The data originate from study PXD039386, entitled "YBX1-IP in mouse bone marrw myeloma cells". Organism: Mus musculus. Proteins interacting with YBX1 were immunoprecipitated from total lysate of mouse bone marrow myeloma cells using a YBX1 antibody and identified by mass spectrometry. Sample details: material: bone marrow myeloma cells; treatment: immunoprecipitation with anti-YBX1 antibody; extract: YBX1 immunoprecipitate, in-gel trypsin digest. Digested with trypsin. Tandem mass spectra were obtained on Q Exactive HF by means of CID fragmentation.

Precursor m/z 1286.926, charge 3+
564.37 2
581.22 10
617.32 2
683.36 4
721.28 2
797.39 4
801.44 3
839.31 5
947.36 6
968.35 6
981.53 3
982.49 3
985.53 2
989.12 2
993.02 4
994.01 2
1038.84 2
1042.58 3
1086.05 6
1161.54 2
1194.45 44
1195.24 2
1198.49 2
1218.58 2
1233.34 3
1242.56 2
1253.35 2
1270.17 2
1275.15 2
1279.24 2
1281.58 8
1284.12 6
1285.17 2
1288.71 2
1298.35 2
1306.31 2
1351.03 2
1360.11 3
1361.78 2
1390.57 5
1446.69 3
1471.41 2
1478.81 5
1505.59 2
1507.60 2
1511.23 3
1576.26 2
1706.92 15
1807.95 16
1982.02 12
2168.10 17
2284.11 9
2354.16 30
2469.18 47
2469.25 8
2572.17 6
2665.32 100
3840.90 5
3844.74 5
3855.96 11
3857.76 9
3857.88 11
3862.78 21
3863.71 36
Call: VPPPVFYNKPPEIDITC(pam)WDADPVPEEEEGFEGGD [40%]
Measured neutral mass: 3857.756 Da
Assigned peaks:
564.37 2 none
581.22 10 y6
617.32 2 none
683.36 4 b12^2+
721.28 2 none
797.39 4 none
801.44 3 none
839.31 5 y8
947.36 6 none
968.35 6 y9
981.53 3 none
982.49 3 b17-H2O^2+
985.53 2 none
989.12 2 none
993.02 4 none
994.01 2 none
1038.84 2 none
1042.58 3 b9
1086.05 6 none
1161.54 2 none
1194.45 44 y11
1195.24 2 none
1198.49 2 none
1218.58 2 none
1233.34 3 none
1242.56 2 none
1253.35 2 none
1270.17 2 none
1275.15 2 none
1279.24 2 none
1281.58 8 none
1284.12 6 none
1285.17 2 none
1288.71 2 none
1298.35 2 none
1306.31 2 none
1351.03 2 none
1360.11 3 none
1361.78 2 none
1390.57 5 y13
1446.69 3 none
1471.41 2 none
1478.81 5 b13
1505.59 2 y14
1507.60 2 none
1511.23 3 none
1576.26 2 none
1706.92 15 b15
1807.95 16 b16
1982.02 12 b17
2168.10 17 b18
2284.11 9 none
2354.16 30 b20
2469.18 47 b21
2469.25 8 none
2572.17 6 none
2665.32 100 b23
3840.90 5 none
3844.74 5 none
3855.96 11 none
3857.76 9 none
3857.88 11 none
3862.78 21 none
3863.71 36 none